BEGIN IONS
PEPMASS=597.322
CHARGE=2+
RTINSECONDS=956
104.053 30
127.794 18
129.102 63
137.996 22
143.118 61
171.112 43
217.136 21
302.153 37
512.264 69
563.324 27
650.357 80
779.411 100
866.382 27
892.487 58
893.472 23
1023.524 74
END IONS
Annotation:
mz,ion
563.32,y4
650.36,y5
779.41,y6
892.49,y7
1023.52,y8
512.26,y8^2
171.11,b2
302.15,b3
143.12,a2
104.05,M immonium
Leading candidate: AVMIESPYKR - 0.99
Molecular formula: C53H88N14O15S; Calculated monoisotopic mass: 1192.6274 Da; Matched intensity: 77%; Cleavages seen: 5 of 9; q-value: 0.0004; Source protein: Arginine biosynthesis bifunctional protein ArgJ (argJ, A0A4P9C6S4); Position in protein: 61-70; Observed mass: 1192.629 Da

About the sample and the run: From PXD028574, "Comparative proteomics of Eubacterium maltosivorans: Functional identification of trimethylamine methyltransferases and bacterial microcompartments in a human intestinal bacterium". The sample material stems from Eubacterium maltosivorans. Sample conditions: material: cells; medium: basal medium with 2.5 g/L peptone and 2.5 g/L yeast extract; time: late exponential phase. Protease for the digest: trypsin. Which instrument and fragmentation? Orbitrap Exploris 480 and HCD.